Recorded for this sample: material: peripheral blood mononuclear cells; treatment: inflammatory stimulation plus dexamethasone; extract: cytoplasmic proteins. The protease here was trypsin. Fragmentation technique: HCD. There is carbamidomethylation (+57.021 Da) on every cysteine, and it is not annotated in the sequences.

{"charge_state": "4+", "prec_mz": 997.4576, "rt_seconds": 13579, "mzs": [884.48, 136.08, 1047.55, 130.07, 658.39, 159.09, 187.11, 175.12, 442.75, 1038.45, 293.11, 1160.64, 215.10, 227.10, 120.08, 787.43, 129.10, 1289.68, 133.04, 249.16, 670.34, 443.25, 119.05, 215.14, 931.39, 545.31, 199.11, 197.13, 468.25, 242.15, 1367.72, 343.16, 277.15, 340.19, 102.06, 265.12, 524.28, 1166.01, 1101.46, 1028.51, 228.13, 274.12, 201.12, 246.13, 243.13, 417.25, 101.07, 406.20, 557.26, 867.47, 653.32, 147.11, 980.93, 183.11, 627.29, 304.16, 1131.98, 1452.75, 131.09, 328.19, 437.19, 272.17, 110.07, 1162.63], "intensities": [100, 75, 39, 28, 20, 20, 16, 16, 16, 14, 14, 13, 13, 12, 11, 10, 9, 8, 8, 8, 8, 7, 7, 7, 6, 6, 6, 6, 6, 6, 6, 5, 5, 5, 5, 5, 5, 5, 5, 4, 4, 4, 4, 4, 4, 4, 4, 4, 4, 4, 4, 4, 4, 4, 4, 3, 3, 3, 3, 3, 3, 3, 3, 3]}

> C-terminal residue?
The residue is arginine (R).

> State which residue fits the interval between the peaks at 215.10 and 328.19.
It works out to 113.09, which fits leucine or isoleucine (L/I) (residue mass 113.08).

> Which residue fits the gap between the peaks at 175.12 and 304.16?
A residue mass of 129.04, that of glutamate (E), matches the observed gap of 129.04.

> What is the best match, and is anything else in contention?
DVLDNLFEKTHCDCNVDWCLYEIYPELQIER (99%)

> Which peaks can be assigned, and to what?
175.12 is y1+, 304.16 is y2+, 417.25 is y3+, 545.31 is y4+, 658.39 is y5+, 787.43 is y6+, 884.48 is y7+, 442.75 is y7++, 1047.55 is y8+, 524.28 is y8++, 1160.64 is y9+, 1289.68 is y10+, 1452.75 is y11+, 215.10 is b2+, 328.19 is b3+, 557.26 is b5+, 670.34 is b6+, 931.39 is b15++, 980.93 is b16++, 1038.45 is b17++, 653.32 is b6-NH3+, 187.11 is a2+, 199.11 is internal PE-CO, 215.14 is internal EI-CO, 227.10 is internal PE, 228.13 is internal NL, 242.15 is internal LQ, 243.13 is internal EI, 246.13 is internal CL-CO, 249.16 is internal LY-CO, 265.12 is internal YE-CO, 274.12 is internal CL, 277.15 is internal LY, 293.11 is internal YE, 340.19 is internal PEL, 343.16 is internal LDN, 406.20 is internal LYE, 437.19 is internal CLY, 468.25 is internal PELQ, 101.07 is Imm-Q, 102.06 is Imm-E, 110.07 is Imm-H, 120.08 is Imm-F, 133.04 is Imm-C(cam), 136.08 is Imm-Y, 159.09 is Imm-W

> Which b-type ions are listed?
b2, b3, b5, b6, b15, b16 and b17.

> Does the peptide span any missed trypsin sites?
The number of missed sites is 1: after K9.

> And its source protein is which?
Amyloid beta A4 precursor protein-binding family B member 1-interacting protein (APBB1IP, Q7Z5R6), residues 202 to 232.